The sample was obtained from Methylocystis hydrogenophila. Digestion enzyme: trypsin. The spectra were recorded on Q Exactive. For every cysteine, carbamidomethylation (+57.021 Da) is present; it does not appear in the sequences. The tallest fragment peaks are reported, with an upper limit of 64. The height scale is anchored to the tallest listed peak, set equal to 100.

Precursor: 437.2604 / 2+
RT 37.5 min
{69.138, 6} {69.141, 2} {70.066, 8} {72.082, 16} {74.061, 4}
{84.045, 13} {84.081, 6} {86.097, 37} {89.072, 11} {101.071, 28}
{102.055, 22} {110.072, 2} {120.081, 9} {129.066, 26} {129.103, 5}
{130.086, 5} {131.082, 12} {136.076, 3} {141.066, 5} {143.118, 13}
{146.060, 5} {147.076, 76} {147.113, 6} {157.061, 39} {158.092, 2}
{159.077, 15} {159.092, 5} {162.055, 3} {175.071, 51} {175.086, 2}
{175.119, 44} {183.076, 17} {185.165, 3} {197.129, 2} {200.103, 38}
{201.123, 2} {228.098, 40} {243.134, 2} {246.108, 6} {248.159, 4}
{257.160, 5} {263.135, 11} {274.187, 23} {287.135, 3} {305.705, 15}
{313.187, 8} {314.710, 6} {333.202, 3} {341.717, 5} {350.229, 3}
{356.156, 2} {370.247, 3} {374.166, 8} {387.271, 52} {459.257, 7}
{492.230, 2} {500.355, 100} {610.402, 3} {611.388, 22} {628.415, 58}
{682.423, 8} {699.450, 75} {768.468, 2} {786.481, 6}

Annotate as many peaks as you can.
175.119 = y1, 274.187 = y2, 387.271 = y3, 500.355 = y4, 628.415 = y5, 314.710 = y5++, 699.450 = y6, 350.229 = y6++, 786.481 = y7, 175.071 = b2, 246.108 = b3, 374.166 = b4, 158.092 = y1-NH3, 257.160 = y2-NH3, 370.247 = y3-NH3, 611.388 = y5-NH3, 682.423 = y6-NH3, 341.717 = y6-NH3++, 768.468 = y7-H2O, 157.061 = b2-H2O, 228.098 = b3-H2O, 356.156 = b4-H2O, 147.076 = a2, 131.082 = internal-SA-CO, 141.066 = internal-SA-H2O, 159.077 = internal-SA, 200.103 = internal-AQ, 287.135 = internal-SAQ, 313.187 = internal-AQI, 72.082 = imm(V), 84.045 = imm(Q-NH3), 86.097 = imm(L/I), 101.071 = imm(Q)

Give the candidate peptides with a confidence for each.
SSAQIIVR
How sure: 0.99

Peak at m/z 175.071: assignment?
What appears at m/z 175.071 is b2, namely the first 2 residues (SS), charge 1+.

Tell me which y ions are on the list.
y1, y2, y3, y4, y5, y6 and y7.

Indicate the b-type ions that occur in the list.
b2, b3 and b4.